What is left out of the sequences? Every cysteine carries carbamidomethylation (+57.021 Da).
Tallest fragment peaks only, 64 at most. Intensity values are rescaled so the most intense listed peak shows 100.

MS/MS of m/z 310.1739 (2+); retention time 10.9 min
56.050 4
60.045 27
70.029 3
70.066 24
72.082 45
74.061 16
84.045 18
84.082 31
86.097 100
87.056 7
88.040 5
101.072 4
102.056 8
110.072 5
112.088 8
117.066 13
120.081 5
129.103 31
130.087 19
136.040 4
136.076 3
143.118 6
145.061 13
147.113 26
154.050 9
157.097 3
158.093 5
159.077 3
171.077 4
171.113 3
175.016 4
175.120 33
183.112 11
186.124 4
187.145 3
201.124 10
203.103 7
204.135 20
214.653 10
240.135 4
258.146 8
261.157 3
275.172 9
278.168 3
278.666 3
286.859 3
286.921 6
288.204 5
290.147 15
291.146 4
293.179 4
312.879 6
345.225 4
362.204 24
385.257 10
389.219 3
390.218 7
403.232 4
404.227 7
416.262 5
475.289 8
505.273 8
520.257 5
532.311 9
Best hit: SGLSAGK (secure)
Modified residues: none
Precursor mass error: -0.7 ppm
Explained intensity: 48%
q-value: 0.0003
Species: Homo sapiens
Observed mass: 618.333 Da
Marked peaks:
| m/z | ion |
|---|---|
| 86.097 | L/I immonium |
| 129.103 | y(1)-H2O |
| 84.082 | K-NH3 immonium |
| 60.045 | a(1) |
| 147.113 | y(1) |
| 362.204 | y(4) |
| 204.135 | y(2) |
| 130.087 | y(1)-NH3 |
| 145.061 | b(2) |
| 117.066 | a(2) |
| 532.311 | y(6) |
| 275.172 | y(3) |
| 258.146 | b(3) |
| 475.289 | y(5) |
| 186.124 | y(2)-H2O |
| 240.135 | b(3)-H2O |

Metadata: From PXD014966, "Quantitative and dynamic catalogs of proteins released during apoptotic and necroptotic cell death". Sample: Homo sapiens. Recorded for this sample: time: 7 h; method: label-free. Digest: trypsin. Acquired with HCD fragmentation.